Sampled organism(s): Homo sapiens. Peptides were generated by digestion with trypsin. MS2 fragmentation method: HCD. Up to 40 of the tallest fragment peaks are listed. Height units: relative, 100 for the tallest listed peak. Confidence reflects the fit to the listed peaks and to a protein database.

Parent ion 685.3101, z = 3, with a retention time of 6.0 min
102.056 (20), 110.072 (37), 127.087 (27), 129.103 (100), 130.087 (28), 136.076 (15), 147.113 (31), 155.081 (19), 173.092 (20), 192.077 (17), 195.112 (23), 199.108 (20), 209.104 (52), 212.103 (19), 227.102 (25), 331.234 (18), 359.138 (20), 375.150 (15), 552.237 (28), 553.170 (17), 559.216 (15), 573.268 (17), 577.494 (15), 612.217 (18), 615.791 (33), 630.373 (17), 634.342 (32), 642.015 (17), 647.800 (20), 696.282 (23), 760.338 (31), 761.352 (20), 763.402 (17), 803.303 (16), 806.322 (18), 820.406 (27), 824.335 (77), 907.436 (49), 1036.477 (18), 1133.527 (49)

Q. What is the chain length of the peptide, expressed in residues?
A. Residues: 20.

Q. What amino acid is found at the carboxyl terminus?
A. Lysine, i.e. K.

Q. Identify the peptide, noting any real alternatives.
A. AHPNM[Oxidation]EAGPPESGESTDALK, almost certain

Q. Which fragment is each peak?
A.
147.113 y(1)
331.234 y(3)
634.342 y(6)
820.406 y(8)
907.436 y(9)
1036.477 y(10)
1133.527 y(11)
615.791 y(12)++
209.104 b(2)
696.282 b(6)
824.335 b(8)
129.103 y(1)-H2O
130.087 y(1)-NH3
375.150 b(7)-H2O++
760.338 b(8)-CH4SO
806.322 b(8)-H2O
127.087 int(GP-CO)
155.081 int(GP)
195.112 int(PP)
199.108 int(PE-CO)
212.103 int(PN)
227.102 int(PE)
359.138 int(PNM[Oxidation])
559.216 int(PNM[Oxidation]EA)
102.056 E immonium
110.072 H immonium